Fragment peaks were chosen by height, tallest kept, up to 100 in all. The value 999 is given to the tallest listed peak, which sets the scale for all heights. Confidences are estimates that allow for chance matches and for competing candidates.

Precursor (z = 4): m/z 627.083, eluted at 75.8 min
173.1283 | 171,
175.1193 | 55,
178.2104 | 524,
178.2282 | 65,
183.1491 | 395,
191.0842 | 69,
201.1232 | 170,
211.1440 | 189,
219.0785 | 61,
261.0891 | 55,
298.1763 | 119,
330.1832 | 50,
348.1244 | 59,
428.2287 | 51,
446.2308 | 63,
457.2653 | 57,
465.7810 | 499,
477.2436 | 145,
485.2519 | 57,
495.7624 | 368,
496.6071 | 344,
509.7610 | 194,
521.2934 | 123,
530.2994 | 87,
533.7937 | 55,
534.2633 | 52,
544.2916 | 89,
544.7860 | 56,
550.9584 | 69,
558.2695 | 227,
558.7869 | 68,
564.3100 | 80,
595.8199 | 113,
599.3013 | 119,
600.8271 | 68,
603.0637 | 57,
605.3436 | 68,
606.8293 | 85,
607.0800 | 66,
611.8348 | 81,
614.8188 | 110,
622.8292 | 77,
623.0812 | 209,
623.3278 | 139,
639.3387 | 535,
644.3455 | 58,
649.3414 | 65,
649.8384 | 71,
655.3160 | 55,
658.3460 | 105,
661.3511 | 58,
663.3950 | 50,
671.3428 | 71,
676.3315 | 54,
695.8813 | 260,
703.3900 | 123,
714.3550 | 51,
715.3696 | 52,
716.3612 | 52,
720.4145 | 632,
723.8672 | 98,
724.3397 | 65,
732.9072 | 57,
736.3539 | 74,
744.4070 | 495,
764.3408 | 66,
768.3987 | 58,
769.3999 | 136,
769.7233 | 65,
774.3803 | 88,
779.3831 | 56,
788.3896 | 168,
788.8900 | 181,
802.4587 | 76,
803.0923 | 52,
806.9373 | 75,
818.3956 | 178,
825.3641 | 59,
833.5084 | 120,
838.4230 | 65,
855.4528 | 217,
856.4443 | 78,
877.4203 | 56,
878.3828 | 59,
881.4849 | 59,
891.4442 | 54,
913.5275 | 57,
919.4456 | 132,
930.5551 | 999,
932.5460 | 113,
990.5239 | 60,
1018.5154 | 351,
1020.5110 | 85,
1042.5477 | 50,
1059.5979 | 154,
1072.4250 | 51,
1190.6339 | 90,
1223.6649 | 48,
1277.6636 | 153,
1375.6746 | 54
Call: VTFHNKGAYPLSMEPIGVRFNK, 0.99
Modified residues: none
Chemical formula: C115H177N31O30S
Calculated mass: 2504.2998 Da
Backbone bonds with an ion: 13 of 21
Assignments: 173.1283 is a2+ | 183.1491 is int. PL-CO | 191.0842 is int. SM-CO | 201.1232 is b2+ | 211.1440 is int. PL | 219.0785 is int. SM | 261.0891 is int. ME | 298.1763 is int. PLS | 330.1832 is b3-H2O+ | 348.1244 is int. SME | 428.2287 is b8++ | 457.2653 is y8-NH3++ | 465.7810 is y8++ | 485.2519 is b4+ | 496.6071 is y13+++ | 509.7610 is b9++ | 521.2934 is y9-H2O++ | 530.2994 is y9++ | 550.9584 is y14+++ | 558.2695 is b15+++ | 595.8199 is y10++ | 599.3013 is b5+ | 614.8188 is b11++ | 622.8292 is prec-NH3++++ | 623.0812 is prec-NH3++++ 13C | 623.3278 is prec-NH3++++ 13C2 | 639.3387 is y11++ | 649.3414 is b12-H2O++ | 649.8384 is b12-NH3++ | 655.3160 is int. PLSMEP | 658.3460 is b12++ | 663.3950 is y5+ | 695.8813 is y12++ | 703.3900 is y6-NH3+ | 720.4145 is y6+ | 723.8672 is b13++ | 744.4070 is y13++ | 779.3831 is b14-H2O++ | 788.3896 is b14++ | 788.8900 is b14++ 13C | 833.5084 is y7+ | 838.4230 is b8-NH3+ | 855.4528 is b8+ | 913.5275 is y8-NH3+ | 930.5551 is y8+ | 990.5239 is a9+ | 1018.5154 is b9+ | 1059.5979 is y9+ | 1190.6339 is y10+ | 1277.6636 is y11+

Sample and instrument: organism=Macaca mulatta. Experimental condition: material: depleted plasma; health: cortical injury of primary motor cortex; time: 14 days after injury (before second infusion). The protein sample was treated with trypsin for digestion. Mass spectrometer: Orbitrap Fusion Lumos. Fragmentation method: HCD.